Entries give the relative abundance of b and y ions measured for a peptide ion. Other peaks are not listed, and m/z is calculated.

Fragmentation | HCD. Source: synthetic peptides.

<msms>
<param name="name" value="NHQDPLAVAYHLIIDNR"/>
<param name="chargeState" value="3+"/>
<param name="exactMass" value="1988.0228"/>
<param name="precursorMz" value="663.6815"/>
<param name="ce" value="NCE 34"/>
<peak_list>
<Peak x="289.162" ab="1.00" assignment="y2"/>
<Peak x="252.109" ab="0.68" assignment="b2"/>
<Peak x="743.441" ab="0.64" assignment="y6"/>
<Peak x="630.357" ab="0.54" assignment="y5"/>
<Peak x="880.500" ab="0.38" assignment="y7"/>
<Peak x="1043.563" ab="0.29" assignment="y8"/>
<Peak x="1114.600" ab="0.29" assignment="y9"/>
<Peak x="776.369" ab="0.20" assignment="b7"/>
<Peak x="517.273" ab="0.20" assignment="y4"/>
<Peak x="440.754" ab="0.19" assignment="y7++"/>
<Peak x="1213.669" ab="0.19" assignment="y10"/>
<Peak x="495.195" ab="0.17" assignment="b4"/>
<Peak x="175.119" ab="0.16" assignment="y1"/>
<Peak x="1109.537" ab="0.14" assignment="b10"/>
<Peak x="946.474" ab="0.14" assignment="b9"/>
<Peak x="1284.706" ab="0.13" assignment="y11"/>
<Peak x="747.925" ab="0.13" assignment="y13++"/>
<Peak x="388.688" ab="0.10" assignment="b7++"/>
<Peak x="404.189" ab="0.09" assignment="y3"/>
<Peak x="380.168" ab="0.09" assignment="b3"/>
<Peak x="875.437" ab="0.08" assignment="b8"/>
<Peak x="705.331" ab="0.07" assignment="b6"/>
<Peak x="623.802" ab="0.06" assignment="b11++"/>
<Peak x="642.857" ab="0.05" assignment="y11++"/>
<Peak x="557.804" ab="0.05" assignment="y9++"/>
<Peak x="438.222" ab="0.04" assignment="b8++"/>
<Peak x="592.247" ab="0.04" assignment="b5"/>
<Peak x="607.338" ab="0.03" assignment="y10++"/>
<Peak x="522.285" ab="0.03" assignment="y8++"/>
<Peak x="296.627" ab="0.03" assignment="b5++"/>
<Peak x="869.468" ab="0.02" assignment="y15++"/>
<Peak x="1397.790" ab="0.02" assignment="y12"/>
</peak_list>
</msms>

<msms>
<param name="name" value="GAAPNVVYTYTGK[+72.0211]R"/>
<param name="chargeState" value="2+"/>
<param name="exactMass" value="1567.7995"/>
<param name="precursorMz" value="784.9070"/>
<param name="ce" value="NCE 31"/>
<peak_list>
<Peak x="960.479" ab="1.00" assignment="y7"/>
<Peak x="1059.547" ab="0.79" assignment="y8"/>
<Peak x="797.415" ab="0.43" assignment="y6"/>
<Peak x="1158.615" ab="0.20" assignment="y9"/>
<Peak x="696.367" ab="0.18" assignment="y5"/>
<Peak x="129.066" ab="0.16" assignment="b2"/>
<Peak x="533.304" ab="0.15" assignment="y4"/>
<Peak x="175.119" ab="0.14" assignment="y1"/>
<Peak x="510.267" ab="0.13" assignment="b6"/>
<Peak x="685.359" ab="0.12" assignment="y11++"/>
<Peak x="1272.658" ab="0.11" assignment="y10"/>
<Peak x="1369.711" ab="0.09" assignment="y11"/>
<Peak x="432.257" ab="0.08" assignment="y3"/>
<Peak x="200.103" ab="0.08" assignment="b3"/>
<Peak x="609.336" ab="0.04" assignment="b7"/>
<Peak x="375.235" ab="0.02" assignment="y2"/>
<Peak x="297.156" ab="0.02" assignment="b4"/>
<Peak x="772.399" ab="0.01" assignment="b8"/>
<Peak x="1137.557" ab="0.01" assignment="b11"/>
<Peak x="720.878" ab="0.01" assignment="y12++"/>
<Peak x="530.277" ab="0.01" assignment="y8++"/>
<Peak x="873.446" ab="0.01" assignment="b9"/>
<Peak x="1440.748" ab="0.01" assignment="y12"/>
<Peak x="1394.695" ab="0.01" assignment="b13"/>
<Peak x="480.743" ab="0.01" assignment="y7++"/>
<Peak x="1036.510" ab="0.01" assignment="b10"/>
</peak_list>
</msms>

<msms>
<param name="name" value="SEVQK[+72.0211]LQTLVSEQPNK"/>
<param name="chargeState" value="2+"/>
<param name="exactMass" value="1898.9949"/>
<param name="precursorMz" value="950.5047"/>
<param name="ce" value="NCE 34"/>
<peak_list>
<Peak x="358.208" ab="1.00" assignment="y3"/>
<Peak x="217.082" ab="0.65" assignment="b2"/>
<Peak x="702.342" ab="0.59" assignment="y6"/>
<Peak x="1256.684" ab="0.51" assignment="y11"/>
<Peak x="1143.600" ab="0.50" assignment="y10"/>
<Peak x="644.325" ab="0.33" assignment="b5"/>
<Peak x="316.150" ab="0.30" assignment="b3"/>
<Peak x="801.410" ab="0.30" assignment="y7"/>
<Peak x="1015.542" ab="0.26" assignment="y9"/>
<Peak x="1456.801" ab="0.24" assignment="y12"/>
<Peak x="444.209" ab="0.22" assignment="b4"/>
<Peak x="147.113" ab="0.19" assignment="y1"/>
<Peak x="914.494" ab="0.18" assignment="y8"/>
<Peak x="486.267" ab="0.15" assignment="y4"/>
<Peak x="261.156" ab="0.12" assignment="y2"/>
<Peak x="757.409" ab="0.11" assignment="b6"/>
<Peak x="615.310" ab="0.09" assignment="y5"/>
<Peak x="572.304" ab="0.08" assignment="y10++"/>
<Peak x="1584.859" ab="0.06" assignment="y13"/>
</peak_list>
</msms>

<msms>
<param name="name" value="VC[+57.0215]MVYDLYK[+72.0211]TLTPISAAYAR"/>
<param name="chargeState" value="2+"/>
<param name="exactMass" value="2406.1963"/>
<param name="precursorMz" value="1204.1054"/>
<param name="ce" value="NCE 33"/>
<peak_list>
<Peak x="848.462" ab="1.00" assignment="y8"/>
<Peak x="1163.642" ab="0.78" assignment="y11"/>
<Peak x="1363.758" ab="0.57" assignment="y12"/>
<Peak x="949.510" ab="0.54" assignment="y9"/>
<Peak x="1526.821" ab="0.47" assignment="y13"/>
<Peak x="1062.594" ab="0.40" assignment="y10"/>
<Peak x="1754.932" ab="0.17" assignment="y15"/>
<Peak x="1639.905" ab="0.16" assignment="y14"/>
<Peak x="175.119" ab="0.14" assignment="y1"/>
<Peak x="1917.996" ab="0.14" assignment="y16"/>
<Peak x="638.326" ab="0.14" assignment="y6"/>
<Peak x="480.257" ab="0.10" assignment="y4"/>
<Peak x="409.219" ab="0.08" assignment="y3"/>
<Peak x="551.294" ab="0.07" assignment="y5"/>
<Peak x="246.156" ab="0.06" assignment="y2"/>
<Peak x="751.410" ab="0.01" assignment="y7"/>
</peak_list>
</msms>

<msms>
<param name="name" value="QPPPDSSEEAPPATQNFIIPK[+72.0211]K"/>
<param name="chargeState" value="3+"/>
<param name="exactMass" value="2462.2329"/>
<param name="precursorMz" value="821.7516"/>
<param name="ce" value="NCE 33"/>
<peak_list>
<Peak x="444.282" ab="1.00" assignment="y3"/>
<Peak x="1038.438" ab="0.26" assignment="b10"/>
<Peak x="713.409" ab="0.24" assignment="y12++"/>
<Peak x="557.366" ab="0.13" assignment="y4"/>
<Peak x="347.229" ab="0.10" assignment="y2"/>
<Peak x="147.113" ab="0.10" assignment="y1"/>
<Peak x="1328.757" ab="0.08" assignment="y11"/>
<Peak x="226.119" ab="0.06" assignment="b2"/>
<Peak x="967.400" ab="0.06" assignment="b9"/>
<Peak x="670.450" ab="0.05" assignment="y5"/>
<Peak x="1425.810" ab="0.04" assignment="y12"/>
<Peak x="931.561" ab="0.04" assignment="y7"/>
<Peak x="838.358" ab="0.04" assignment="b8"/>
<Peak x="817.518" ab="0.03" assignment="y6"/>
<Peak x="1135.490" ab="0.02" assignment="b11"/>
<Peak x="709.315" ab="0.02" assignment="b7"/>
</peak_list>
</msms>

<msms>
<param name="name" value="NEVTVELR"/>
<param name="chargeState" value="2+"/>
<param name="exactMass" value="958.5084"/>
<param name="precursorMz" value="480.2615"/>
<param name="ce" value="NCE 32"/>
<peak_list>
<Peak x="617.362" ab="1.00" assignment="y5"/>
<Peak x="244.093" ab="0.70" assignment="b2"/>
<Peak x="716.430" ab="0.62" assignment="y6"/>
<Peak x="175.119" ab="0.55" assignment="y1"/>
<Peak x="288.203" ab="0.37" assignment="y2"/>
<Peak x="417.246" ab="0.23" assignment="y3"/>
<Peak x="516.314" ab="0.22" assignment="y4"/>
<Peak x="343.161" ab="0.22" assignment="b3"/>
<Peak x="444.209" ab="0.05" assignment="b4"/>
<Peak x="309.184" ab="0.03" assignment="y5++"/>
<Peak x="785.404" ab="0.03" assignment="b7"/>
<Peak x="845.473" ab="0.02" assignment="y7"/>
<Peak x="672.320" ab="0.01" assignment="b6"/>
</peak_list>
</msms>

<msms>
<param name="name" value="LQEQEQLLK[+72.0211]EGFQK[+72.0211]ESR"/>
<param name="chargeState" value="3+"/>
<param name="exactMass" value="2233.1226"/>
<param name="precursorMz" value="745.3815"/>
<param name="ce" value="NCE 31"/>
<peak_list>
<Peak x="923.458" ab="1.00" assignment="y7"/>
<Peak x="1052.501" ab="0.94" assignment="y8"/>
<Peak x="1252.617" ab="0.42" assignment="y9"/>
<Peak x="719.368" ab="0.42" assignment="y5"/>
<Peak x="591.310" ab="0.39" assignment="y4"/>
<Peak x="242.150" ab="0.39" assignment="b2"/>
<Peak x="262.151" ab="0.38" assignment="y2"/>
<Peak x="869.436" ab="0.32" assignment="b7"/>
<Peak x="391.194" ab="0.31" assignment="y3"/>
<Peak x="756.352" ab="0.28" assignment="b6"/>
<Peak x="175.119" ab="0.26" assignment="y1"/>
<Peak x="866.437" ab="0.22" assignment="y6"/>
<Peak x="982.520" ab="0.22" assignment="b8"/>
<Peak x="371.193" ab="0.20" assignment="b3"/>
<Peak x="628.294" ab="0.18" assignment="b5"/>
<Peak x="499.251" ab="0.16" assignment="b4"/>
<Peak x="626.812" ab="0.16" assignment="y9++"/>
<Peak x="1365.701" ab="0.08" assignment="y10"/>
<Peak x="683.354" ab="0.06" assignment="y10++"/>
<Peak x="360.188" ab="0.06" assignment="y5++"/>
<Peak x="433.722" ab="0.05" assignment="y6++"/>
<Peak x="758.388" ab="0.04" assignment="b12++"/>
<Peak x="462.233" ab="0.04" assignment="y7++"/>
<Peak x="868.447" ab="0.03" assignment="y13++"/>
<Peak x="296.158" ab="0.03" assignment="y4++"/>
<Peak x="1311.679" ab="0.02" assignment="b10"/>
<Peak x="1182.636" ab="0.02" assignment="b9"/>
<Peak x="1368.701" ab="0.02" assignment="b11"/>
<Peak x="591.822" ab="0.01" assignment="b9++"/>
<Peak x="526.754" ab="0.01" assignment="y8++"/>
<Peak x="803.925" ab="0.01" assignment="y12++"/>
<Peak x="739.896" ab="0.01" assignment="y11++"/>
<Peak x="986.997" ab="0.01" assignment="b15++"/>
<Peak x="822.417" ab="0.01" assignment="b13++"/>
<Peak x="1606.844" ab="0.01" assignment="y12"/>
<Peak x="1515.769" ab="0.01" assignment="b12"/>
</peak_list>
</msms>

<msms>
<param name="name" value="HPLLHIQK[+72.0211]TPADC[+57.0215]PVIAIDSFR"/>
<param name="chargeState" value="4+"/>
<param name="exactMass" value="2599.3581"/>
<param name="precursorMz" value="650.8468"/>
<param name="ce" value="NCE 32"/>
<peak_list>
<Peak x="821.452" ab="1.00" assignment="y7"/>
<Peak x="708.367" ab="0.87" assignment="y6"/>
<Peak x="637.330" ab="0.63" assignment="y5"/>
<Peak x="570.830" ab="0.46" assignment="b9++"/>
<Peak x="712.388" ab="0.42" assignment="b12++"/>
<Peak x="731.389" ab="0.42" assignment="b19+++"/>
<Peak x="409.219" ab="0.38" assignment="y3"/>
<Peak x="1140.652" ab="0.34" assignment="b9"/>
<Peak x="654.875" ab="0.32" assignment="b11++"/>
<Peak x="524.246" ab="0.27" assignment="y4"/>
<Peak x="175.119" ab="0.26" assignment="y1"/>
<Peak x="413.240" ab="0.17" assignment="b10+++"/>
<Peak x="1017.573" ab="0.17" assignment="y9"/>
<Peak x="235.119" ab="0.14" assignment="b2"/>
<Peak x="436.919" ab="0.14" assignment="b11+++"/>
<Peak x="920.520" ab="0.13" assignment="y8"/>
<Peak x="711.430" ab="0.12" assignment="b6"/>
<Peak x="411.229" ab="0.11" assignment="y7++"/>
<Peak x="509.290" ab="0.10" assignment="y9++"/>
<Peak x="839.489" ab="0.10" assignment="b7"/>
<Peak x="475.261" ab="0.08" assignment="b12+++"/>
<Peak x="520.306" ab="0.08" assignment="b8++"/>
<Peak x="1039.605" ab="0.08" assignment="b8"/>
<Peak x="461.287" ab="0.06" assignment="b4"/>
<Peak x="598.346" ab="0.05" assignment="b5"/>
<Peak x="380.889" ab="0.05" assignment="b9+++"/>
<Peak x="890.464" ab="0.04" assignment="b15++"/>
<Peak x="322.187" ab="0.04" assignment="y2"/>
<Peak x="354.687" ab="0.04" assignment="y6++"/>
<Peak x="619.356" ab="0.03" assignment="b10++"/>
<Peak x="947.006" ab="0.02" assignment="b16++"/>
<Peak x="655.352" ab="0.01" assignment="b17+++"/>
<Peak x="781.388" ab="0.01" assignment="y14++"/>
<Peak x="1423.769" ab="0.01" assignment="b12"/>
<Peak x="1002.017" ab="0.01" assignment="y17++"/>
<Peak x="319.169" ab="0.01" assignment="y5++"/>
<Peak x="420.248" ab="0.01" assignment="b7++"/>
<Peak x="205.113" ab="0.01" assignment="y3++"/>
<Peak x="668.347" ab="0.01" assignment="y17+++"/>
</peak_list>
</msms>

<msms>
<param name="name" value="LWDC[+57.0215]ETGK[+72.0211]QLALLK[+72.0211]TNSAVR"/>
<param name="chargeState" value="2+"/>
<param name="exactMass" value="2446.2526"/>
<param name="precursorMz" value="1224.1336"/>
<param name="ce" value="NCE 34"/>
<peak_list>
<Peak x="1144.668" ab="1.00" assignment="y10"/>
<Peak x="847.463" ab="0.90" assignment="y7"/>
<Peak x="1073.631" ab="0.86" assignment="y9"/>
<Peak x="960.547" ab="0.77" assignment="y8"/>
<Peak x="175.119" ab="0.67" assignment="y1"/>
<Peak x="647.347" ab="0.65" assignment="y6"/>
<Peak x="1257.753" ab="0.60" assignment="y11"/>
<Peak x="1385.811" ab="0.53" assignment="y12"/>
<Peak x="1642.949" ab="0.35" assignment="y14"/>
<Peak x="300.171" ab="0.34" assignment="b2"/>
<Peak x="546.299" ab="0.25" assignment="y5"/>
<Peak x="415.198" ab="0.25" assignment="b3"/>
<Peak x="432.257" ab="0.15" assignment="y4"/>
<Peak x="1743.996" ab="0.13" assignment="y15"/>
<Peak x="274.187" ab="0.13" assignment="y2"/>
<Peak x="345.224" ab="0.12" assignment="y3"/>
<Peak x="1585.927" ab="0.10" assignment="y13"/>
</peak_list>
</msms>